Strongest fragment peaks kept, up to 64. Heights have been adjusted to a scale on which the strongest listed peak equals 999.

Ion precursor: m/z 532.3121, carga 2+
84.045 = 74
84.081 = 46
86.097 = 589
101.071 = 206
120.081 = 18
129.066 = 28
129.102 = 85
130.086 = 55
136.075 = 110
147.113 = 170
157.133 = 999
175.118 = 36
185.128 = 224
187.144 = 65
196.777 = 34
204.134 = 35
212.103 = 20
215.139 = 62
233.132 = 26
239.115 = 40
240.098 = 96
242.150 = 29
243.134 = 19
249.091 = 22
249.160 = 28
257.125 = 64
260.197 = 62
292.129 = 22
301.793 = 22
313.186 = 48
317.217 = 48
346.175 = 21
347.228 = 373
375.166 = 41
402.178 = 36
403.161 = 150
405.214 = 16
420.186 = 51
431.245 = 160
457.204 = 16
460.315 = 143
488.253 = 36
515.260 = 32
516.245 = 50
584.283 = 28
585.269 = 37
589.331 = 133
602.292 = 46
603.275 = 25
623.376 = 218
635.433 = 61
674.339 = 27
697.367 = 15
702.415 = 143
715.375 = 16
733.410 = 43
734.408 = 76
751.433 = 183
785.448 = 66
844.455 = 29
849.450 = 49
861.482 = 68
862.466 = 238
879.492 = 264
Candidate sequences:
1) AIQQYISLK - 0.99
Modified residues: none
Precursor error: +2.2 ppm
Share of listed intensity explained: 73%
Backbone bonds with an ion: 7 of 8
Species: Sordaria macrospora
Neutral mass: 1062.610 Da
Order not fixed by the main ion series: A1-I2
Marked peaks: 84.045 imm Q-NH3, 84.081 imm K-NH3, 86.097 imm L/I, 101.071 imm Q, 129.102 y1-H2O, 130.086 y1-NH3, 136.075 imm Y, 147.113 y1, 157.133 a2, 185.128 b2, 242.150 int(IQ), 257.125 int(QQ), 260.197 y2, 292.129 int(QY), 313.186 b3, 347.228 y3, 405.214 int(QYI), 420.186 int(QQY), 431.245 y7-H2O++, 460.315 y4, 623.376 y5, 734.408 y6-NH3, 751.433 y6, 861.482 y7-H2O, 862.466 y7-NH3, 879.492 y7

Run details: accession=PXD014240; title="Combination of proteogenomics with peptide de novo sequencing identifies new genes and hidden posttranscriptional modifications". The sample material stems from Sordaria macrospora. Conditions of this sample: strain: R19027 (wild type); genotype: wild type; genome: PRJNA391581; material: mycelium; time: 7 days; medium: BMM liquid medium; method: trypsin digestion, pH 8. Cleavage enzyme: trypsin.